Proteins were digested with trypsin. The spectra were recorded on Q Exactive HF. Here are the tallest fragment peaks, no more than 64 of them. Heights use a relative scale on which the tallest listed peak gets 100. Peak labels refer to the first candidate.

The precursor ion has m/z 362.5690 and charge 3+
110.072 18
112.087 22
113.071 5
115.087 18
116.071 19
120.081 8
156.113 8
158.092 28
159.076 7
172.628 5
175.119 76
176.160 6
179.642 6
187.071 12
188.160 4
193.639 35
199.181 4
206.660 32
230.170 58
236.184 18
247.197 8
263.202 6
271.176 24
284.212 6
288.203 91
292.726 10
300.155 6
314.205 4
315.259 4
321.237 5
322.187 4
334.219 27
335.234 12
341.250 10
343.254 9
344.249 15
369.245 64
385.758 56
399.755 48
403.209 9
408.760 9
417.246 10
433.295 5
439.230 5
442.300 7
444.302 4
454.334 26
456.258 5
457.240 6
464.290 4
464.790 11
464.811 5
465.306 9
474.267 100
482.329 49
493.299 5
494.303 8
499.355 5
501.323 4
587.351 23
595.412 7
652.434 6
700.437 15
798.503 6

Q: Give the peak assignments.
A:
y1 +R: 175.119
y2 +L: 288.203
y3 +E: 417.246
y4 +G: 474.267
y5 +I: 587.351
y6 +L: 700.437
b1(2+) +[+229.1629]-R: 193.639
b2 +L: 499.355
b4(2+) +IG: 335.234
b5 +E: 798.503
b5(2+): 399.755
y1-NH3: 158.092
y2-NH3: 271.176
y4-H2O: 456.258
y4-NH3: 457.240
b2-NH3: 482.329
b3-NH3: 595.412
b4-NH3: 652.434
int GE-CO: 159.076
int GE: 187.071
int IGE: 300.155
immonium R-NH3: 112.087
intact tag: 230.170

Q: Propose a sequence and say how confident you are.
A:
#1 [+229.1629]-RLIGELR, almost certain, 99%